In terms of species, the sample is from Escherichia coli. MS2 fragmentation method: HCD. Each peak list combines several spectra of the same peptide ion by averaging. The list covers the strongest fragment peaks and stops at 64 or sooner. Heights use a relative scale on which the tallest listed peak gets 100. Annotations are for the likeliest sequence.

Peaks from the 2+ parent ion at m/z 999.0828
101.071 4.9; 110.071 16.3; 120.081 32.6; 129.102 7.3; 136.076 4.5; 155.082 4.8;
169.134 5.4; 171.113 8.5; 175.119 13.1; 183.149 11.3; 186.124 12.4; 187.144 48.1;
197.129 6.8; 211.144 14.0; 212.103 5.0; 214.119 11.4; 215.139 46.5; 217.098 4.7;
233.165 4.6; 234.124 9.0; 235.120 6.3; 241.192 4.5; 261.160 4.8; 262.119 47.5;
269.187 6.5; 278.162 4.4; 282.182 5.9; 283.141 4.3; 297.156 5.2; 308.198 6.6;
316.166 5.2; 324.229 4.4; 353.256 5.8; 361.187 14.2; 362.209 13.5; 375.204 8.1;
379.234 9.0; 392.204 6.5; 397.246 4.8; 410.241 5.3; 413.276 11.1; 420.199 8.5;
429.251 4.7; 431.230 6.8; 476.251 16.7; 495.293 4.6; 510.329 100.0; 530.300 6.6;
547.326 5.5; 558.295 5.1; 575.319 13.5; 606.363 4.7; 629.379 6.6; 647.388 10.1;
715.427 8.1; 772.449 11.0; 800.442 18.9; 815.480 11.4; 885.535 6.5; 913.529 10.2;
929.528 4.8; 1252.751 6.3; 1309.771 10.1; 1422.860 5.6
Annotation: 413.276: y4, 510.329: y5, 647.388: y6, 815.480: y8, 929.528: y9, 1252.751: y12, 1309.771: y13, 1422.860: y14, 215.139: b2, 362.209: b3, 476.251: b4, 575.319: b5, 197.129: b2-18, 558.295: b5-17, 187.144: a2, 547.326: a5, 155.082: GP internal, 171.113: LG internal, 183.149: PL-28 internal, 186.124: NV-28 internal, 211.144: PL internal, 212.103: NP internal, 214.119: NV internal, 233.165: LF-28 internal, 234.124: FN-28 internal, 235.120: HP internal, 261.160: LF internal, 262.119: FN internal, 282.182: PLA internal, 283.141: NPA internal, 308.198: PPL internal, 324.229: PLI internal, 361.187: FNV internal, 375.204: LFN internal, 379.234: PPLA internal, 420.199: NPAH internal, 606.363: PLINPA internal, 110.071: immonium H, 120.081: immonium F
Peptide: TLFNVLGPLINPAHPPLAL
Chance of being right: 0.99
Chemical formula: C96H153N23O23; Monoisotopic mass: 1996.1510 Da; Explained intensity: 77%; Bond coverage: 11 of 18; Source protein: Bifunctional protein TrpGD (trpGD, P00904); Protein's organism: Escherichia coli